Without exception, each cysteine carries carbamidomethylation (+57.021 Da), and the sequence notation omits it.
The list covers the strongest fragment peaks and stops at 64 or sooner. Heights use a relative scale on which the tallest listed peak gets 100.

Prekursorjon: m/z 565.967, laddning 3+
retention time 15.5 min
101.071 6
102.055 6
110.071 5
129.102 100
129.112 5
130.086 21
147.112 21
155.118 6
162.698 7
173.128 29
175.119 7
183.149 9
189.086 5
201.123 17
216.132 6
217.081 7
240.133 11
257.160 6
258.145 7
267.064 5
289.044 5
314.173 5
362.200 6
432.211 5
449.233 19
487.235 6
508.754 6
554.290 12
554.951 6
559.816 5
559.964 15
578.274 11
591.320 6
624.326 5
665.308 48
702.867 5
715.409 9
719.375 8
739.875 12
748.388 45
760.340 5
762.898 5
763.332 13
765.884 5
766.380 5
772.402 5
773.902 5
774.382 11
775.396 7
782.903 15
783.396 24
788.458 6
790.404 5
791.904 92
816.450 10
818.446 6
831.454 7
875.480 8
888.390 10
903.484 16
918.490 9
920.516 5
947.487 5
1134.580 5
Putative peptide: LSSLRASTSKSESSQK (0.99)
Modifications: none; Elemental formula: C68H122N22O28; Calculated mass: 1694.8799 Da; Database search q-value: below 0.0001; Protein match: Small ribosomal subunit protein eS6 (RPS6, P62753); Position in protein: 234-249; Taxon: Homo sapiens
Fragment assignments:
101.07: imm. Q
102.06: imm. E
129.10: y1-H2O
129.11: imm. R
130.09: y1-NH3
147.11: y1
173.13: a2
189.09: internal-ST
201.12: b2
216.13: internal-SK
217.08: internal-SE
257.16: y2-H2O
258.15: y2-NH3
362.20: y3
432.21: y4-NH3
449.23: y4
559.82: b11^2+
559.96: precursor-H2O^3+
578.27: y5
624.33: b12^2+
665.31: y6
715.41: b7
739.88: y14-NH3^2+
748.39: y14^2+
766.38: b15-H2O^2+
775.40: b15^2+
782.90: y15-H2O^2+
783.40: y15-NH3^2+
788.46: a8
791.90: y15^2+
816.45: b8
903.48: b9

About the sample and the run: Derived from Homo sapiens. Recorded for this sample: treatment: untreated. Enzyme used for proteolysis: trypsin. The mass spectrometer used was Orbitrap Exploris 240, with HCD as the fragmentation method.